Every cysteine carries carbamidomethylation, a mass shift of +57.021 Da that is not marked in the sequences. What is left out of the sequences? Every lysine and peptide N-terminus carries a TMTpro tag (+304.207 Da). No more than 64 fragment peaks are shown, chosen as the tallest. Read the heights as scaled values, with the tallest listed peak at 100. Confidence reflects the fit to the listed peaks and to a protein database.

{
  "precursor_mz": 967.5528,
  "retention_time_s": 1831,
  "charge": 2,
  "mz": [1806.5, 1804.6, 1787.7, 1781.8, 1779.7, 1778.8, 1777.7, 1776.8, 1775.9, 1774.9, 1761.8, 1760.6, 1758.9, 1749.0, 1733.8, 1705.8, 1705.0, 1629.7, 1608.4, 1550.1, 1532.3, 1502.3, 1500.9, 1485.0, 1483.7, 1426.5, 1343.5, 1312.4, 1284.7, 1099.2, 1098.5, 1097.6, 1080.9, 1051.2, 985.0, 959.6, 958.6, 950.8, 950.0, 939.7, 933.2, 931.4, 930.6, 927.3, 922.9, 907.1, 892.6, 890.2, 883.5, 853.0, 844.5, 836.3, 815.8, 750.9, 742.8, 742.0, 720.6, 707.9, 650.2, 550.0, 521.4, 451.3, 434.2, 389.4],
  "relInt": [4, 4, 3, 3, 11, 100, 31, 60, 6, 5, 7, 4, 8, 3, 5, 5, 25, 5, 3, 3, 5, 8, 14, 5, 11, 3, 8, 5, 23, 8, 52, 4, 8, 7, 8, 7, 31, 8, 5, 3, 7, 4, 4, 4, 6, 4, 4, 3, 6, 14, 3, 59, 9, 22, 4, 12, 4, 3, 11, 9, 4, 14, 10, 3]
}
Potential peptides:
1) ESEADNTKK (99%)
PTMs: only the fixed ones
Chemical formula: C64[13C]21H143N15[15N]6O28
Intensity explained: 37%
Bond coverage: 6 of 8
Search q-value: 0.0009
Observed mass: 1933.091 Da
Ion assignments: b(5) (836.3), y(4) (1098.5), prec-H2O++ (958.6), y(6) (1284.7), y(8)++ (750.9), y(1) (451.3), y(8) (1500.9), y(8)-H2O++ (742.0), b(8) (1483.7), b(3) (650.2), b(1) (434.2), y(4)++ (550.0), y(2) (883.5), b(2) (521.4)

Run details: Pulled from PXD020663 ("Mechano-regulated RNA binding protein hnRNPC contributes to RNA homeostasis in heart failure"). organism=Homo sapiens. The digest was prepared with trypsin. Which instrument and fragmentation? Orbitrap Fusion Lumos and CID. The fragment scans are low resolution (about ±0.5 m/z).